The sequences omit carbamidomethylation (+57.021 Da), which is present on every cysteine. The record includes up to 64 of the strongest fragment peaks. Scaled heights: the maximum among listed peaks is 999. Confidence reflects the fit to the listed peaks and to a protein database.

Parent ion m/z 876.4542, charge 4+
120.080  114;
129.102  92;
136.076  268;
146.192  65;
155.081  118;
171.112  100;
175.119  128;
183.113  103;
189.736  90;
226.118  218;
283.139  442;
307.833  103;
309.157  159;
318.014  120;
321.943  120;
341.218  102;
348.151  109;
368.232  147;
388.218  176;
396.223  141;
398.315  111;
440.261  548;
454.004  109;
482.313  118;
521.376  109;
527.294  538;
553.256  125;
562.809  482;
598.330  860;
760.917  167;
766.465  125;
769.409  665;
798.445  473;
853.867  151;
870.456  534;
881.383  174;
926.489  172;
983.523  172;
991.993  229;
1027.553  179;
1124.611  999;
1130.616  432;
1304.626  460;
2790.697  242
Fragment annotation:
- 175.119: y1
- 440.261: y4
- 527.294: y5
- 598.330: y6
- 798.445: y8
- 1027.553: y10
- 1124.611: y11
- 562.809: y11^2+
- 991.993: b20^2+
- 226.118: b3-H2O
- 155.081: internal GP
- 171.112: internal GL
- 283.139: internal PQG
- 396.223: internal QGPL
Likeliest peptide: VSGEEELHTGPPAPQGPLSVPQGLPTQSLASPPAR via the M+1 peak
Probability correct: 55%
Also possible: VSGEEELHTGPPAPQGPLSVPQ(deam)GLPTQSLASPPAR, probability 35%
Source protein: Serine/threonine-protein phosphatase 6 regulatory subunit 1 (PPP6R1, Q9UPN7)
Position in protein: 729-763
Taxon: Homo sapiens
Measured neutral mass: 3501.788 Da (M+1 peak)

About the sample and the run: The sample was sourced from Homo sapiens. Digest: trypsin. Tandem mass spectra were obtained by HCD.